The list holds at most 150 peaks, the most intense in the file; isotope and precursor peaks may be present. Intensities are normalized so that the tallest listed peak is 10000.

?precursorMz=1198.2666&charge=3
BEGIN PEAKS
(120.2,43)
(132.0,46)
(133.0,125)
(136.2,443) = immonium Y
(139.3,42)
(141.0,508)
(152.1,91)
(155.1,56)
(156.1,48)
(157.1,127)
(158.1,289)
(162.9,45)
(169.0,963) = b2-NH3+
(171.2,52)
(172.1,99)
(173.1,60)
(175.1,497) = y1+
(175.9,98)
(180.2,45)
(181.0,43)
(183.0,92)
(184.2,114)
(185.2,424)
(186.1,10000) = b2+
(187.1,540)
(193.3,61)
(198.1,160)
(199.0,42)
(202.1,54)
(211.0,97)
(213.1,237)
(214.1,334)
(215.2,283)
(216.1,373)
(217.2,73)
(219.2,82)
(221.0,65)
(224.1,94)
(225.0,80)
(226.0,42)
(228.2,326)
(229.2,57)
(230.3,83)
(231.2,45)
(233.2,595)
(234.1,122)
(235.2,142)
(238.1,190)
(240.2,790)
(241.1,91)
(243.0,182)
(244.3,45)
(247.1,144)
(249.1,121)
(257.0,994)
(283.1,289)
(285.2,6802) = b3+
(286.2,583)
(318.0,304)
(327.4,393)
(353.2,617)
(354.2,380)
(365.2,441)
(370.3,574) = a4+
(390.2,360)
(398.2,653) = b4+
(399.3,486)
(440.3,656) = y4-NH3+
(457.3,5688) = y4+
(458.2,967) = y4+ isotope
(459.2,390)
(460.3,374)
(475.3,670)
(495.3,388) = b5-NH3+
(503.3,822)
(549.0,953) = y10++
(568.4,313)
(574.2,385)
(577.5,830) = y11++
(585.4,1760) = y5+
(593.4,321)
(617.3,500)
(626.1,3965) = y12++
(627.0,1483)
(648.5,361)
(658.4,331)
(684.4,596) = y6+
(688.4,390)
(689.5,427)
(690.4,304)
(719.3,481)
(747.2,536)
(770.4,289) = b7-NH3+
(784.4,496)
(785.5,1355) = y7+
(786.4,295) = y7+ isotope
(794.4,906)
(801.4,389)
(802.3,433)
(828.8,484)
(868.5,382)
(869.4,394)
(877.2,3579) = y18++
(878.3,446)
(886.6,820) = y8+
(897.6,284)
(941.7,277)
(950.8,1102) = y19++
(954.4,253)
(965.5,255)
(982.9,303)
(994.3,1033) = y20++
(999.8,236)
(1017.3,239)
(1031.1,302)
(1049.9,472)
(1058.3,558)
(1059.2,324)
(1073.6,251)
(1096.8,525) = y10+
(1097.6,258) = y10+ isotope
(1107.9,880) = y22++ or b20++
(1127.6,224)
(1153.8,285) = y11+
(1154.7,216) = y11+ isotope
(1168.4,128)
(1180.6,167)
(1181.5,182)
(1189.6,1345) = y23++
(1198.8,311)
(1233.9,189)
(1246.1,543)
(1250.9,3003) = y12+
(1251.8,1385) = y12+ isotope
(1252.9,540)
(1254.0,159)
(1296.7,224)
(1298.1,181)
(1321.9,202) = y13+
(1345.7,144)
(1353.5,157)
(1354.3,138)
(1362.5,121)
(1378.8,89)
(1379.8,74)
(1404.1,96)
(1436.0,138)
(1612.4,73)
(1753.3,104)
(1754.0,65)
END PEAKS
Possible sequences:
  ANVINDC[Carbamidomethyl]TNTIYVQSFPYGGGAPGPLTTVKPGQR | 99%
Mods: carbamidomethylation on C7 | Elemental formula: C158H246N44O50S | Explained intensity: 62% | Backbone bonds with an ion: 17 of 33 | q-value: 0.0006 | Taxon: Fusarium oxysporum | Neutral mass: 3591.778 Da | Order not shown by the fragments: A1-N2, N5-I11, Y12-Q14, P17-G21, P25-L26, P31-Q33

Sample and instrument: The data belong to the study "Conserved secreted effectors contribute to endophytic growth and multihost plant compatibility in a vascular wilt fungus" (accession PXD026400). The sample was taken from Fusarium oxysporum f. sp. lycopersici 4287. The sample: strain: 4287; extract: secreted proteins, 3 kDa cutoff concentrate, in-gel trypsin digest. Enzyme: trypsin. Recorded on LTQ Orbitrap Elite. Fragments were measured at unit resolution, so match them within 0.5 m/z.